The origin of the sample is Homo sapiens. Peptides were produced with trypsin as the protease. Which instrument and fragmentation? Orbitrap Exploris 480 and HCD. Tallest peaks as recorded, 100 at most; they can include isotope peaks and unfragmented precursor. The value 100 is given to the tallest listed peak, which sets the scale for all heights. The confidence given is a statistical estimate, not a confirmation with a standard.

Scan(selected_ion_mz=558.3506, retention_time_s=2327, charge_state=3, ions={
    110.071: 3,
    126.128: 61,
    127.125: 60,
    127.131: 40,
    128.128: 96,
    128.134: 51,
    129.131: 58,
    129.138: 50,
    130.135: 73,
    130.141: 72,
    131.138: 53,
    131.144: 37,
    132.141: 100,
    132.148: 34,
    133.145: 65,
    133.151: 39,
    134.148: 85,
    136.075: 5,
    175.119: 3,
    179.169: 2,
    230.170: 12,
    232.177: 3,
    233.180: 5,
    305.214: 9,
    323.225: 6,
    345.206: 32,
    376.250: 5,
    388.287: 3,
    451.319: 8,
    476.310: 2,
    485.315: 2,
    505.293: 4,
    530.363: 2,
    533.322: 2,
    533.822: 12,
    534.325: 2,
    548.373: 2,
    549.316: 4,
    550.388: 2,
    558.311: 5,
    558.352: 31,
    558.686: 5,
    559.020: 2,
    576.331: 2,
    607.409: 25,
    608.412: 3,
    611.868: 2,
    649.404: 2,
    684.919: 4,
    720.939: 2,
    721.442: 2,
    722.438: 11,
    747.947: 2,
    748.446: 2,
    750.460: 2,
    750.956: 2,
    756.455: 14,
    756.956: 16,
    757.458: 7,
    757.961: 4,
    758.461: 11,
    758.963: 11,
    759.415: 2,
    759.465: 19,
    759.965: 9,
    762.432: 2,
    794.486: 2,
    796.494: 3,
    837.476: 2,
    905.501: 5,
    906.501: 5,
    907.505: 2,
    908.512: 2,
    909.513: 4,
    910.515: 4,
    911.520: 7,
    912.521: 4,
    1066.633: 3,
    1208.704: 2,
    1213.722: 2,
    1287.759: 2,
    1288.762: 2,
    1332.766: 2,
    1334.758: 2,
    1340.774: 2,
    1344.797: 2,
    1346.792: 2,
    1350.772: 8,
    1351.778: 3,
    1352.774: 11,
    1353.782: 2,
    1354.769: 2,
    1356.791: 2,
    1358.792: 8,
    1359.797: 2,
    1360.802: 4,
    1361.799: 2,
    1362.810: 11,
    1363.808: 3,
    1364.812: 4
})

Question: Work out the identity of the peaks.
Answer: 126.128 reporter | 127.125 reporter | 127.131 reporter | 128.128 reporter | 128.134 reporter | 129.131 reporter | 129.138 reporter | 130.135 reporter | 130.141 reporter | 131.138 reporter | 131.144 reporter | 132.141 reporter | 132.148 reporter | 133.145 reporter | 133.151 reporter | 134.148 reporter | 305.214 intact tag | 451.319 y1 | 476.310 b3++ | 533.822 b4++ | 534.325 b4++ iso1 | 550.388 y2 | 558.352 p+++ | 558.686 p+++ iso1 | 559.020 p+++ iso2 | 607.409 y3 | 608.412 y3 iso1 | 611.868 b6++ | 722.438 y4 | 1066.633 b4

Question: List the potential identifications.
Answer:
  (tmtpro)-K(tmtpro)VDDGVK(tmtpro), probability 95%